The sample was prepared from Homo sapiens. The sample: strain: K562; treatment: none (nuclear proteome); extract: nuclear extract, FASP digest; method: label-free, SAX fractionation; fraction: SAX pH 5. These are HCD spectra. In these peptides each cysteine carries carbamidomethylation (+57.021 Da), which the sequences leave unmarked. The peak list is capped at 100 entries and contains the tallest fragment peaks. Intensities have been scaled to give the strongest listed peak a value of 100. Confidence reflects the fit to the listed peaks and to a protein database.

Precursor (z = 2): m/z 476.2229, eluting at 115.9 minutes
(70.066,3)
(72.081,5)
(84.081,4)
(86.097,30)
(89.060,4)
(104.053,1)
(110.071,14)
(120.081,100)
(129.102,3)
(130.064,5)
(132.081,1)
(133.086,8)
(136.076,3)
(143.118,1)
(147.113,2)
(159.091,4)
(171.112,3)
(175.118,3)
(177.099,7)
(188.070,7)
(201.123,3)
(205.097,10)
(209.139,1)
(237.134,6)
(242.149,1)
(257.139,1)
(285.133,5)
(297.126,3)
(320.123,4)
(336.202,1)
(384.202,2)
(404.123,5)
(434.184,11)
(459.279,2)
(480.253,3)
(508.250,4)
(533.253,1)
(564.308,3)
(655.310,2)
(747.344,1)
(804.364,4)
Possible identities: {"FGDVVHFM": 0.99}
Elemental formula: C45H62N10O11S; Monoisotopic mass: 950.4320 Da; Share of listed intensity explained: 63%; Bonds covered: 6 of 7; Protein's organism: Homo sapiens; Neutral mass: 950.431 Da; Order not shown by the fragments: F7-M8
Interpreted peaks:
72.081,immonium V
104.053,immonium M
110.071,immonium H
120.081,immonium F
177.099,a2
205.097,b2
209.139,VH-CO internal
237.134,VH internal
257.139,HF-CO internal
285.133,HF internal
297.126,y2
320.123,b3
336.202,VVH internal
384.202,VHF internal
434.184,y3
533.253,y4
747.344,y6
804.364,y7